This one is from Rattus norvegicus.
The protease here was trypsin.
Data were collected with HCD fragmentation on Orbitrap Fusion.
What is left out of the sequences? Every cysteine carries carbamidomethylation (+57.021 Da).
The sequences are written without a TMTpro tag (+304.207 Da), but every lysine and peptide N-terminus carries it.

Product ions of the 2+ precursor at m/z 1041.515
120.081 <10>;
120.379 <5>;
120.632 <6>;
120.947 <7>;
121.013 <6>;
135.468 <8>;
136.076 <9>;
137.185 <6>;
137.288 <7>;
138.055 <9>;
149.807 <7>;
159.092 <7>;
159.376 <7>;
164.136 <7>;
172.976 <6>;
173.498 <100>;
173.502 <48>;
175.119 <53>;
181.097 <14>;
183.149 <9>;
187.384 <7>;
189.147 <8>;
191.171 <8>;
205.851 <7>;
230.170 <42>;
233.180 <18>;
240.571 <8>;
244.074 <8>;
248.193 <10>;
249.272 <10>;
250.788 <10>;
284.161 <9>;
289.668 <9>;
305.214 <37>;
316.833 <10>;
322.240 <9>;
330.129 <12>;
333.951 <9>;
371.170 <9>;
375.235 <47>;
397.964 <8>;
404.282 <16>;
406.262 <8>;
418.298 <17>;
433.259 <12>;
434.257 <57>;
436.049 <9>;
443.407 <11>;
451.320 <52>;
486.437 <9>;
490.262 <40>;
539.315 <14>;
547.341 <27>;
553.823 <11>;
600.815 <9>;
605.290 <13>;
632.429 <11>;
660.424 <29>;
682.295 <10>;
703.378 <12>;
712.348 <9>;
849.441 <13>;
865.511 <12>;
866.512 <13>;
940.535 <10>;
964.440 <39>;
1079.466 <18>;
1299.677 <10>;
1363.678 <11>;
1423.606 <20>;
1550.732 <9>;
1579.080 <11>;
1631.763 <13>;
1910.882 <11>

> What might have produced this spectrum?
ELIEVDDVMEDDSLR
Estimated confidence: 99%

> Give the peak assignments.
b1 434.257
y1 175.119
y3 375.235
y4 490.262
y8 964.440
intact tag 305.214
b3 660.424
b2 547.341
y9 1079.466
y5 605.290
VDD internal 330.129
a3 632.429
a1 406.262

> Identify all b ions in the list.
b1, b2 and b3.